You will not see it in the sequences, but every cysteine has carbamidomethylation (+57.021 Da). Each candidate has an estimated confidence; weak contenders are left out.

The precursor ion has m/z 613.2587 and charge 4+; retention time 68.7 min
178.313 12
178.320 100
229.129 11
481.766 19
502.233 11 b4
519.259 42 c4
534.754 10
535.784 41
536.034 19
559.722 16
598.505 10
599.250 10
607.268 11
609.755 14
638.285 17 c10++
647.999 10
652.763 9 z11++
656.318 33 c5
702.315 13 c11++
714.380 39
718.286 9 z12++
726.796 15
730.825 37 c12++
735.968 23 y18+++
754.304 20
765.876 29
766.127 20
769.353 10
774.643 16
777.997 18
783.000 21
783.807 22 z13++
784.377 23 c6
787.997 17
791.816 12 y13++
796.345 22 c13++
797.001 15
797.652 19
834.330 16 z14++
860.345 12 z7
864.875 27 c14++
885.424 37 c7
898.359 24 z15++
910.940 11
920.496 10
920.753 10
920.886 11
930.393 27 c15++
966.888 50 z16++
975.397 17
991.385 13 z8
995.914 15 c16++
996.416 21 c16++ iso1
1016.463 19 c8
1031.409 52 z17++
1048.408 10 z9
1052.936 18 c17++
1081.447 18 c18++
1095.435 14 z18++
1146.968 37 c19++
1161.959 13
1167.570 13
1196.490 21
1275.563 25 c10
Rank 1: LMQEHQTMMQQGMHMMNGMR (high, 99%)
Modifications: none
Precursor error: -0.7 ppm
Intensity explained: 53%
Backbone bonds with an ion: 18 of 19
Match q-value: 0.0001

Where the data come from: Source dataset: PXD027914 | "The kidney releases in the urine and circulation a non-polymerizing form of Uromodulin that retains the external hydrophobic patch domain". Conditions of this sample: organism: Homo sapiens; method: Orbitrap Fusion Lumos, trypsin digest, EThcD. Peptides were produced with trypsin as the protease. Note that fragmentation was by EThcD.